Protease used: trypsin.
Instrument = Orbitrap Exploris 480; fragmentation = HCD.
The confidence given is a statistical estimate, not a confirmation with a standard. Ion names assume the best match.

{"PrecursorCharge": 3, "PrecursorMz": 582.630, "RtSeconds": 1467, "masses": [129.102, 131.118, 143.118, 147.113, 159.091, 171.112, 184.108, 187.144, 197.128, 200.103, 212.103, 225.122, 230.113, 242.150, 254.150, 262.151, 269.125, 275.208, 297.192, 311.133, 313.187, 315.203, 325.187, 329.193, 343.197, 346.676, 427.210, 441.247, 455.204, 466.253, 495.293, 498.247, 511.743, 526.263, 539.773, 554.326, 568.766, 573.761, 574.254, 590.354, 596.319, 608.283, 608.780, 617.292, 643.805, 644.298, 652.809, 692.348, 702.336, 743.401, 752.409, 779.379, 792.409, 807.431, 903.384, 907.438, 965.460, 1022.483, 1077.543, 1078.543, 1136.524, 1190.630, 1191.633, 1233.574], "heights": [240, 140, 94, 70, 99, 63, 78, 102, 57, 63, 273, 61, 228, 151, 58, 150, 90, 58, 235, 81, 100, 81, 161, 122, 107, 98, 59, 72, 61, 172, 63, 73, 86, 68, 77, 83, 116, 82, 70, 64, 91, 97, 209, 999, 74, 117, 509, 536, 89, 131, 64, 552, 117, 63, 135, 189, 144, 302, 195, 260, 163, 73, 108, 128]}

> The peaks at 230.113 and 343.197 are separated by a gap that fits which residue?
Gap of 113.084 observed, consistent with residue mass 113.084 for leucine or isoleucine (L/I).

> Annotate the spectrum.
329.193 y3+ +GPR, 466.253 y4+ +H, 692.348 y6+ +PE, 346.676 y6++, 779.379 y7+ +S, 965.460 y8+ +W, 1022.483 y9+ +G, 511.743 y9++, 1136.524 y10+ +N, 568.766 y10++, 1233.574 y11+ +P, 617.292 y11++, 652.809 y12++ +A, 230.113 b3+ +AGT, 343.197 b4+ +L, 608.283 y11-H2O++, 608.780 y11-NH3++, 643.805 y12-H2O++, 644.298 y12-NH3++, 212.103 b3-H2O+, 325.187 b4-H2O+, 495.293 b6-H2O+, 315.203 a4+, 143.118 internal VA-CO, 171.112 internal VA, 269.125 internal PNG, 455.204 internal PNGW, 159.091 W immonium

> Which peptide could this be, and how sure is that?
AGTLVAPNGWSPEHGPR
Chance of being right: 99%
Further peaks fit a co-eluting peptide: IQQALLGLDSDESVKK, charge 3, m/z 581.99; its peaks: 147.113 y1+, 242.150 b2+, 275.208 y2+, 441.247 b4+, 554.326 b5+, 590.354 y5+, 792.409 y7+, 907.438 y8+, 1077.543 y10+, 1190.630 y11+